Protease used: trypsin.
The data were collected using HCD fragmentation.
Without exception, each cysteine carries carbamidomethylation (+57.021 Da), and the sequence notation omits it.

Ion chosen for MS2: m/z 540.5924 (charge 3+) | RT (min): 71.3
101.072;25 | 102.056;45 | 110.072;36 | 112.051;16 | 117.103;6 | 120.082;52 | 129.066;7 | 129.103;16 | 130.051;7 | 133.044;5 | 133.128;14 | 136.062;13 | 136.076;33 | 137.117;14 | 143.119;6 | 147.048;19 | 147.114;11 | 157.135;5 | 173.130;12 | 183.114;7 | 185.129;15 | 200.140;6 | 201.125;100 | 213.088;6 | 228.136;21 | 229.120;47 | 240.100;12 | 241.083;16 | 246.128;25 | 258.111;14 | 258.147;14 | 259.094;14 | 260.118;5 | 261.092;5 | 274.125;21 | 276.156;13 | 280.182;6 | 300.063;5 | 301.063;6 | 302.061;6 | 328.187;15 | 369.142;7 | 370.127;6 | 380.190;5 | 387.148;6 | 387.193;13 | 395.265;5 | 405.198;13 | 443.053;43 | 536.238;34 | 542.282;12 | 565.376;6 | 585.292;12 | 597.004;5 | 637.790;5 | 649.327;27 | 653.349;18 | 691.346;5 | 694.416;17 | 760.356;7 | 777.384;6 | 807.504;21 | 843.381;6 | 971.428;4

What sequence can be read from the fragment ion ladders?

The precursor has m/z 540.5924 and charge 3+, which gives a neutral mass of 1618.755 Da.

Take water plus a proton (19.018) as the start and read the y series from the C-terminus:
y1 147.114: +128.096 = K
y2 276.156: +129.042 = E
y3 405.198: +129.042 = E
y4 536.238: +131.040 = M
y5 649.327: +113.089 = L/I
y6 777.384: +128.057 = Q
Subtracting the last y ion from MH+: 842.38 = a gap, left open

b series | from N-terminus | start H+ (1.007):
b2 229.120: +228.113 = tentatively D + L/I, or E + V, or M + P, order unknown
b3 328.187: +99.067 = V
b5 585.292: +257.105 = tentatively A + W, or E + Q, order unknown
b7 843.381: +258.089 = tentatively E + E
b8 971.428: +128.047 = Q

These steps get as far as [228.113]V[257.105][258.089]QLMEEK, leaving the gaps open. Leu and Ile weigh the same, so both are written L.

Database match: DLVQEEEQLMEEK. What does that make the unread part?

- DL: calculated 228.111, observed 228.113
- QE: calculated 257.101, observed 257.105
- EE: calculated 258.085, observed 258.089
Calculated mass 1618.740 Da; observed 1618.755 Da.

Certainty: very high
Fragment annotation: [(147.114, "y1"), (276.156, "y2"), (405.198, "y3"), (536.238, "y4"), (649.327, "y5"), (777.384, "y6"), (229.120, "b2"), (328.187, "b3"), (585.292, "b5"), (843.381, "b7"), (971.428, "b8"), (129.103, "y1-H2O"), (258.147, "y2-H2O"), (387.193, "y3-H2O"), (760.356, "y6-NH3"), (380.190, "y6-H2O++"), (637.790, "y10-H2O++"), (201.125, "a2"), (101.072, "imm. Q"), (102.056, "imm. E")]